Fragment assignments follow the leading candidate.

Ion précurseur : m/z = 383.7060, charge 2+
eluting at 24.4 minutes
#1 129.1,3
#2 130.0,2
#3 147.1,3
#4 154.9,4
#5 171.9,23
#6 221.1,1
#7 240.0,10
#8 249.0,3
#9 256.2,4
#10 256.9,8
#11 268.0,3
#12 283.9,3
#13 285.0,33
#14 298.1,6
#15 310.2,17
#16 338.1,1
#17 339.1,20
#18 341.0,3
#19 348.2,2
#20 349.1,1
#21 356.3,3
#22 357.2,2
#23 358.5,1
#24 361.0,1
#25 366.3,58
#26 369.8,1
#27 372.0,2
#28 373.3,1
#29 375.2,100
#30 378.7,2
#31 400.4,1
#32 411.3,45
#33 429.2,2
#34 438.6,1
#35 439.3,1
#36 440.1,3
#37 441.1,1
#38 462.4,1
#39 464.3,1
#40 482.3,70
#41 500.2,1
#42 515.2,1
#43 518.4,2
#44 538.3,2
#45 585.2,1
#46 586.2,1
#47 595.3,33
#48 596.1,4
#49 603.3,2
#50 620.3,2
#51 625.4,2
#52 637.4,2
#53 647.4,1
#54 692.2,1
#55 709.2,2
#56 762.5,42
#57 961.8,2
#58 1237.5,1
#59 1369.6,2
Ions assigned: y1-H2O at 129.1 | y1 at 147.1 | b2-NH3 at 154.9 | b2 at 171.9 | a3 at 256.9 | b3-NH3 at 268.0 | b3 at 285.0 | y5++ at 298.1 | y2 at 310.2 | b4-NH3 at 339.1 | b4 at 356.3 | p-H2O++ at 375.2 | y3 at 411.3 | b5-NH3 at 440.1 | b5-NH3 M+1 at 441.1 | y4 at 482.3 | y5 at 595.3 | b6 at 620.3 | y6 at 709.2
What it could be:
1) GNIATYK (0.99)
Mods: none
Chemical formula: C34H55N9O11
Calculated mass: 765.4021 Da
Error: -6.1 ppm
Explained intensity: 68%
Bond coverage: 6 of 6
From protein: DUF5666 domain-containing protein (dnm_004990, A0A975BFF6)
Protein positions: 359-365
Organism: Desulfonema magnum
Observed mass: 765.397 Da

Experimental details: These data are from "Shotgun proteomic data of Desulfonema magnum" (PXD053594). organism=Desulfonema magnum str. Montpellier. Recorded for this sample: material: cells; medium: 3-phenylpropanoate; extract: whole-cell lysate, in-solution tryptic digest (shotgun). The enzyme used for digestion was trypsin. Spectra were acquired on Bruker Daltonics amaZon series. Low-resolution MS/MS; allow 0.5 m/z on fragment masses.